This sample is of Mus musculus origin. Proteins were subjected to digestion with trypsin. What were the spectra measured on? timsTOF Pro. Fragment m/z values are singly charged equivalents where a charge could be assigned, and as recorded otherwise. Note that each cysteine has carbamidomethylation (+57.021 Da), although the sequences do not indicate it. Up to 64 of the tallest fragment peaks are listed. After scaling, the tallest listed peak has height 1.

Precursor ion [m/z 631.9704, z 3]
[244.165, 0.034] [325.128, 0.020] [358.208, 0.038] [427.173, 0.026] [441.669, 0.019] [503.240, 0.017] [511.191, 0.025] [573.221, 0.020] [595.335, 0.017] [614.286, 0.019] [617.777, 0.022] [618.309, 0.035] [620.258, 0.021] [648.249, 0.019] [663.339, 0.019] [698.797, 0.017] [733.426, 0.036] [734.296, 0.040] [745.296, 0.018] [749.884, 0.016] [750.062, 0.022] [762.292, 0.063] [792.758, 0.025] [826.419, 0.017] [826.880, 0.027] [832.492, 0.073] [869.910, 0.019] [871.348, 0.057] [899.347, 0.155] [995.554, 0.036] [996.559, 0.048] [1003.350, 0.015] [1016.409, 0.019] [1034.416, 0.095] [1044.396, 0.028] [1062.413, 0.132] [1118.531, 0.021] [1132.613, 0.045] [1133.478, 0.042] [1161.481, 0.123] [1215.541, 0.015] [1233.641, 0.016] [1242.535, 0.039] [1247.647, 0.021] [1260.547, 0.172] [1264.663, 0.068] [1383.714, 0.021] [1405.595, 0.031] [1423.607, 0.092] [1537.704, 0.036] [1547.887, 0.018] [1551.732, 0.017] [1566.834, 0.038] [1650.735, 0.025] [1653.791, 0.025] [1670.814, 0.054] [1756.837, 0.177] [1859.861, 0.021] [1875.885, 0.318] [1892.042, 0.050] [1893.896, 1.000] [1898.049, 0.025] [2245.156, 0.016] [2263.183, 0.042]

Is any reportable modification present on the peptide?
No modification to report.

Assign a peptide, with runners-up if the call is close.
#1 HSGDNHGGHYVVYLNPK [near certain, 99%]

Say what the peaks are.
{"y2": 244.165, "y3": 358.208, "b9-NH3++": 441.669, "b5": 511.191, "b6": 648.249, "y6": 733.426, "a8": 734.296, "b8": 762.292, "y7": 832.492, "y16-H2O++": 869.910, "a9": 871.348, "b9": 899.347, "y8": 995.554, "a10": 1034.416, "b10-H2O": 1044.396, "b10": 1062.413, "y9": 1132.613, "a11": 1133.478, "b11": 1161.481, "b12-H2O": 1242.535, "b12": 1260.547, "y12": 1383.714, "b13-H2O": 1405.595, "b13": 1423.607, "b15": 1650.735, "y16": 1756.837, "p": 1893.896}

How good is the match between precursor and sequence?
Taking 631.9712 as the calculated m/z, the error equals -1.3 ppm.

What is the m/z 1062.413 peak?
m/z 1062.413 is assigned as b10, that is, the first 10 residues (HSGDNHGGHY), charge 1+.

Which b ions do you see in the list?
b5, b6, b8, b9, b10, b11, b12, b13 and b15.